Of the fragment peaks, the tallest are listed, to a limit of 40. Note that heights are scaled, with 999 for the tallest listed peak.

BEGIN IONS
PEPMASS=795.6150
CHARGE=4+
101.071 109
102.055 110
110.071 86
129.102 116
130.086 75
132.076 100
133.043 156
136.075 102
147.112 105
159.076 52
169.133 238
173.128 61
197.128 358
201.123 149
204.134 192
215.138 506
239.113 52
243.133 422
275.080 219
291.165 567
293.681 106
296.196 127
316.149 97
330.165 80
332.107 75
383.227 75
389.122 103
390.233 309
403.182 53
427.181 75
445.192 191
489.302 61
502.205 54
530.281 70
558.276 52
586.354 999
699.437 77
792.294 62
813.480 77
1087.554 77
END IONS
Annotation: y1 (147.112); y2 (204.134); y3 (291.165); y4 (390.233); y5 (489.302); y6 (586.354); y6²⁺ (293.681); y7 (699.437); y8 (813.480); y10 (1087.554); b2 (243.133); b3 (330.165); b4 (445.192); b5 (558.276); y1-H2O (129.102); y1-NH3 (130.086); b4-H2O (427.181); a2 (215.138); a5 (530.281); internal-SA (159.076); internal-PV-CO (169.133); internal-IS-CO (173.128); internal-PV (197.128); internal-IS (201.123); internal-HT (239.113); internal-NC[Carbamidomethyl] (275.080); internal-PVV (296.196); internal-SDI (316.149); internal-ESD (332.107); internal-PVVS (383.227); internal-NC[Carbamidomethyl]N (389.122); internal-SDIS (403.182); internal-NC[Carbamidomethyl]NI (502.205); imm Q (101.071); imm E (102.055); imm H (110.071); imm C(cam) (133.043); imm Y (136.075)
Sequence: LESDISAQTEYC[Carbamidomethyl]HTPC[Carbamidomethyl]TVNC[Carbamidomethyl]NIPVVSGK
Match confidence: highly likely, 90%
Modified residues: carbamidomethylation on C12, carbamidomethylation on C16 and carbamidomethylation on C20; Molecular formula: C132H211N37O48S3; Theoretical neutral mass: 3178.4369 Da; Precursor mass error: -1.9 ppm; Intensity explained: 98%; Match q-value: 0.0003; Source protein: Fibrinogen beta chain (Fgb, P14480); Location: 200-227; Organism: Rattus norvegicus; Precursor neutral mass: 3178.431 Da; Order taken from the database: L1-E2, S6-V18, N19-C20

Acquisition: Organism(s): Rattus norvegicus. Sample conditions: method: nanoLC-MS/MS, data-dependent acquisition, label-free. Proteolysis: trypsin.